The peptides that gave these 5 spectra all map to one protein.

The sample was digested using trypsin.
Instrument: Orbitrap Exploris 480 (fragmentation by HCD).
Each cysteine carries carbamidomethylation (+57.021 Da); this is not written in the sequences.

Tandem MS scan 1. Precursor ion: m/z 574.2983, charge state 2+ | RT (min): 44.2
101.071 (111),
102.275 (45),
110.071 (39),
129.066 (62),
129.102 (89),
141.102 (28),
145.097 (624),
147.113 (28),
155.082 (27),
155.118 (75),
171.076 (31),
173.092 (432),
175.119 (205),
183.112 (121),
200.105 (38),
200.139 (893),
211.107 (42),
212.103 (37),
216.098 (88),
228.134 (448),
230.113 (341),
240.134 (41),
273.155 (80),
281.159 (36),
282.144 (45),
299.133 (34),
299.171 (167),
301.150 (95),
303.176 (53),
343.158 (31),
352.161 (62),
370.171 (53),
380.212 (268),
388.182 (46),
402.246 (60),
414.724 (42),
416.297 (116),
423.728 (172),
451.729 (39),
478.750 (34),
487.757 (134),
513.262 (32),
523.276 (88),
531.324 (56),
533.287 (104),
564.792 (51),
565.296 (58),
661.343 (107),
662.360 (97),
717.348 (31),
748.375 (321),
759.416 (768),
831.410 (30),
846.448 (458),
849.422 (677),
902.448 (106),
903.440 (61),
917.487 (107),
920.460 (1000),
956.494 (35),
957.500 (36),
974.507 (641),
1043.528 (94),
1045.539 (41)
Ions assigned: 175.119 [y1]; 303.176 [y2]; 402.246 [y3]; 533.287 [y4]; 661.343 [y5]; 748.375 [y6]; 849.422 [y7]; 920.460 [y8]; 228.134 [b2]; 299.171 [b3]; 831.410 [y7-H2O]; 902.448 [y8-H2O]; 903.440 [y8-NH3]; 451.729 [y8-H2O++]; 211.107 [b2-NH3]; 281.159 [b3-H2O]; 282.144 [b3-NH3]; 200.139 [a2]; 565.296 [prec-H2O++]; 145.097 [int AT-CO]; 155.082 [int AT-H2O]; 173.092 [int AT]; 216.098 [int SQ]; 388.182 [int ATSQ]; 101.071 [immonium Q]
Candidates:
1) NLATSQMVQR: near certain, 99%

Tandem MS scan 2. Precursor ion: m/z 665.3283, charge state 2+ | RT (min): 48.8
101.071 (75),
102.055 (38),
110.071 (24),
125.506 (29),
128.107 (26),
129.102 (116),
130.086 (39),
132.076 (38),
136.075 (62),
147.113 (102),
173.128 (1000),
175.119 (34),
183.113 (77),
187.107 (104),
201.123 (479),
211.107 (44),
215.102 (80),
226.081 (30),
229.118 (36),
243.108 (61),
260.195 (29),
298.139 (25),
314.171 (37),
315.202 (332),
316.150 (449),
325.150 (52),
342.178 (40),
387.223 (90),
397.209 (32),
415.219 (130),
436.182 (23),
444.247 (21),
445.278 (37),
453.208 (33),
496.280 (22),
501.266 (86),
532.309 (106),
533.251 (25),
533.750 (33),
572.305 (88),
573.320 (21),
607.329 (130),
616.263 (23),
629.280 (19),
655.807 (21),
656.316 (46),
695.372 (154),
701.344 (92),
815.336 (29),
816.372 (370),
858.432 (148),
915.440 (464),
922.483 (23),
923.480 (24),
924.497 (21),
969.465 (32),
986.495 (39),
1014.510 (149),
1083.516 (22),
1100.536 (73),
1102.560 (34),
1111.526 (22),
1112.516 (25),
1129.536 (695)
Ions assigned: 147.113 [y1]; 315.202 [y3]; 444.247 [y4]; 501.266 [y5]; 572.305 [y6]; 701.344 [y7]; 816.372 [y8]; 915.440 [y9]; 1014.510 [y10]; 1129.536 [y11]; 201.123 [b2]; 316.150 [b3]; 415.219 [b4]; 1112.516 [b11]; 129.102 [y1-H2O]; 130.086 [y1-NH3]; 1111.526 [y11-H2O]; 183.113 [b2-H2O]; 298.139 [b3-H2O]; 397.209 [b4-H2O]; 496.280 [b5-H2O]; 173.128 [a2]; 387.223 [a4]; 187.107 [int VD-CO]; 215.102 [int VD]; 314.171 [int VDV]; 102.055 [immonium E]
Candidates:
1) TVDVVDEAGEPAK: near certain, 99%

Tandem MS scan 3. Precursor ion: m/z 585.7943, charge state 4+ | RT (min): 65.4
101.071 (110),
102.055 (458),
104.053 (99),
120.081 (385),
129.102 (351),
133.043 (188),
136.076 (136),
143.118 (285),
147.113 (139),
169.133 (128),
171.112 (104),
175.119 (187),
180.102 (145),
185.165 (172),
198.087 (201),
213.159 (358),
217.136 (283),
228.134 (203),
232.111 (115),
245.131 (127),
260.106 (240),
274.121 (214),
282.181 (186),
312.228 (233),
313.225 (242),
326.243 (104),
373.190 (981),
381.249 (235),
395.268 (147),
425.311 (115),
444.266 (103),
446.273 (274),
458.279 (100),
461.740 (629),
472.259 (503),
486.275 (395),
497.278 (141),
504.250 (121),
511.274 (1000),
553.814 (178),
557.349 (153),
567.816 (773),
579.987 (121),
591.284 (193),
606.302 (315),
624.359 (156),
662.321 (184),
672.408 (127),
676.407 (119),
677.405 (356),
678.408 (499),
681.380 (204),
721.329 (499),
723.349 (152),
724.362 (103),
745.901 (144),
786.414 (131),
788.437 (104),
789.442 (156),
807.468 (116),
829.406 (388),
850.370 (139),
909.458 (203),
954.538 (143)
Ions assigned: 175.119 [y1]; 446.273 [y4]; 606.302 [y5]; 721.329 [y6]; 850.370 [y7]; 461.740 [b8++]; 511.274 [b9++]; 567.816 [b10++]; 624.359 [b11++]; 681.380 [b12++]; 745.901 [b13++]; 789.442 [b7-H2O]; 326.243 [int VII]; 102.055 [immonium E]; 133.043 [immonium C(cam)]
Candidates:
1) RLVDVSHDVIINEEDCGTLR: near certain, 99%

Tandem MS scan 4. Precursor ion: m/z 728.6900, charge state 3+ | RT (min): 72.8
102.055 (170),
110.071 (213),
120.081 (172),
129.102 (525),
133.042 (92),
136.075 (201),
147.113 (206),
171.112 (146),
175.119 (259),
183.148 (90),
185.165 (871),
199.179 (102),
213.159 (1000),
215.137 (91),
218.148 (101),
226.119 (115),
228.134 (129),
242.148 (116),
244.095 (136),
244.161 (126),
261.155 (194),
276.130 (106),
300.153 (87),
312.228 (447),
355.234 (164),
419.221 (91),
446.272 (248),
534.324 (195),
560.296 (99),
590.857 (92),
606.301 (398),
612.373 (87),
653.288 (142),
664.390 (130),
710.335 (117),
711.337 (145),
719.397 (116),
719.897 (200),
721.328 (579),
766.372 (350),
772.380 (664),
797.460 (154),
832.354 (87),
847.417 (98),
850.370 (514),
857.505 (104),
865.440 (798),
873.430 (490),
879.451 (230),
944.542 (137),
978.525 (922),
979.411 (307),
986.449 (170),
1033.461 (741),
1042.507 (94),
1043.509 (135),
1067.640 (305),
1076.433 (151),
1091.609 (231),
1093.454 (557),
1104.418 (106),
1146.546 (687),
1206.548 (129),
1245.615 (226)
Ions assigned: 175.119 [y1]; 446.272 [y4]; 606.301 [y5]; 721.328 [y6]; 850.370 [y7]; 979.411 [y8]; 1093.454 [y9]; 1206.548 [y10]; 986.449 [y17++]; 213.159 [b2]; 766.372 [b7]; 865.440 [b8]; 978.525 [b9]; 1091.609 [b10]; 832.354 [y7-H2O]; 1076.433 [y9-NH3]; 185.165 [a2]; 215.137 [int TL]; 228.134 [int IN]; 102.055 [immonium E]; 110.071 [immonium H]; 133.042 [immonium C(cam)]
Candidates:
1) LVDVSHDVIINEEDCGTLR: near certain, 99%
Probably co-isolated: VLVLCTPDAEAAAK, charge 2, m/z 729.39; its peaks: 147.113 [y1]; 218.148 [y2]; 312.228 [b3]; 772.380 [y8]; 873.430 [y9]; 1033.461 [y10]; 1146.546 [y11]; 1245.615 [y12]

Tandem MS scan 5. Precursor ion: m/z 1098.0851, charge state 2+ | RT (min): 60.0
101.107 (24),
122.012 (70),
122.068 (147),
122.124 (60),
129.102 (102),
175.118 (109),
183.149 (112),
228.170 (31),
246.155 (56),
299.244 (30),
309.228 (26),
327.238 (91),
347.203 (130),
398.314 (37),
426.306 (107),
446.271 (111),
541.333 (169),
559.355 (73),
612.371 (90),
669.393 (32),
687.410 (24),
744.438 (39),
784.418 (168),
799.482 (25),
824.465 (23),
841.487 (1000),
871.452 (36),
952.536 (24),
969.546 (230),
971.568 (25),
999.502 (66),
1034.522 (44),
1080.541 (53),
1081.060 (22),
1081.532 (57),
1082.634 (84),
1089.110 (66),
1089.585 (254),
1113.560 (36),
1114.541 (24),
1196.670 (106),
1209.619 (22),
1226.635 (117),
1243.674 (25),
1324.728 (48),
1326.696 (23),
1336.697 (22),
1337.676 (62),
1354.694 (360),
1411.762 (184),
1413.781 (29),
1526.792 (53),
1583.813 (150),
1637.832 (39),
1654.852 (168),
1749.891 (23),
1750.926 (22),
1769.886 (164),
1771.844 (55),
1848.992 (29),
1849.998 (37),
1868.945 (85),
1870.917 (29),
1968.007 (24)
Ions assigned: 175.118 [y1]; 246.155 [y2]; 347.203 [y3]; 446.271 [y4]; 559.355 [y5]; 687.410 [y6]; 744.438 [y7]; 841.487 [y8]; 969.546 [y9]; 1082.634 [y10]; 1196.670 [y11]; 1324.728 [y12]; 1411.762 [y13]; 1526.792 [y14]; 1583.813 [y15]; 1654.852 [y16]; 1769.886 [y17]; 1868.945 [y18]; 1968.007 [y19]; 228.170 [b2]; 327.238 [b3]; 426.306 [b4]; 541.333 [b5]; 612.371 [b6]; 669.393 [b7]; 784.418 [b8]; 871.452 [b9]; 999.502 [b10]; 1113.560 [b11]; 1226.635 [b12]; 1354.694 [b13]; 1749.891 [b17]; 1848.992 [b18]; 824.465 [y8-NH3]; 1637.832 [y16-NH3]; 309.228 [b3-H2O]; 1209.619 [b12-NH3]; 1336.697 [b13-H2O]; 1337.676 [b13-NH3]; 101.107 [a1]; 299.244 [a3]; 398.314 [a4]; 1326.696 [a13]; 1089.585 [prec-NH3++]; 1849.998 [b18 iso1]
Candidates:
1) KVVVDAGDSQNLQPGQIVTAR: very likely, 90%

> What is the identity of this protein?
DNA-directed RNA polymerase subunit beta' (rpoC, A0A139L2T7, Bacteroides intestinalis).

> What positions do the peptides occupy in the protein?
RLVDVSHDVIINEEDCGTLR (800-819), LVDVSHDVIINEEDCGTLR (801-819), NLATSQMVQR (903-912), TVDVVDEAGEPAK (966-978), KVVVDAGDSQNLQPGQIVTAR (1288-1308).

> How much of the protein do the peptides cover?
The coverage comes to 64 of 1430 residues, or 4%.